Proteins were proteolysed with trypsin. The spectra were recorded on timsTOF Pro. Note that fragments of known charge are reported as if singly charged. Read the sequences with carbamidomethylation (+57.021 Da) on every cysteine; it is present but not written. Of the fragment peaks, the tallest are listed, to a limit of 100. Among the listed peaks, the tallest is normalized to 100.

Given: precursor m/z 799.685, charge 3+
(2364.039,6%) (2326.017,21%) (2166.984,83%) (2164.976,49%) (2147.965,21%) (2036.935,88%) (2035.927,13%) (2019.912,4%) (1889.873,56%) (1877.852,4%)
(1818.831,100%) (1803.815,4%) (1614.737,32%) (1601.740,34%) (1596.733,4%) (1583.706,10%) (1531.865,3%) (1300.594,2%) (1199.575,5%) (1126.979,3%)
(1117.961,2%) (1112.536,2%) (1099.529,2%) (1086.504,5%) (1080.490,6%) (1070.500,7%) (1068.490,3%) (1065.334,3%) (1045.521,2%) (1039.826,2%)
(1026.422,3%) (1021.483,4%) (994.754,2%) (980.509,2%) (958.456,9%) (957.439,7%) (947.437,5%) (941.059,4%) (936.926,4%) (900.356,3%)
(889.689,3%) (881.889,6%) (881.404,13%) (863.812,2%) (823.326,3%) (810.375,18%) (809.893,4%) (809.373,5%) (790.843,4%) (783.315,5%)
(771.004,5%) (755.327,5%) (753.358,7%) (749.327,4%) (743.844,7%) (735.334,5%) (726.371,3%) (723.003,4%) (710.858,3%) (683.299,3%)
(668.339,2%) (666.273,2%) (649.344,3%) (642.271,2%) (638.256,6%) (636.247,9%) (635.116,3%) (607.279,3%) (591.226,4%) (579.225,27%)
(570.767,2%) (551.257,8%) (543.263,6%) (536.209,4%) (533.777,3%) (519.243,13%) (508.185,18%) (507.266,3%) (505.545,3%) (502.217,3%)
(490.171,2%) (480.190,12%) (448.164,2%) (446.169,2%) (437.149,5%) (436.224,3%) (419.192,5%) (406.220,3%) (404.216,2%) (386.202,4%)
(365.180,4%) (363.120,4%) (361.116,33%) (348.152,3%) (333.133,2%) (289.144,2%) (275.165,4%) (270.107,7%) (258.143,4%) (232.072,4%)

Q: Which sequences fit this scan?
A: ACEFAGFQCQIQFGPHN(deam)EQK (0.95)

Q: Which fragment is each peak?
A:
232.07  b2
258.14  y2-17
361.12  b3
386.20  y3-18
404.22  y3
437.15  CEF internal
480.19  a4
490.17  b4-18
502.22  y4-17
508.19  b4
519.24  y4
543.26  y9(2+)
579.23  b5
636.25  b6
735.33  y6-18
743.84  y12(2+)
753.36  y6
783.32  b7
810.38  y7
881.40  y14(2+)
936.93  y16-17(2+)
957.44  y8
1068.49  y9-17
1596.73  y13-18
1614.74  y13
1818.83  y15
1889.87  y16
2019.91  y17-17
2036.94  y17
2147.97  y18-18
2326.02  y19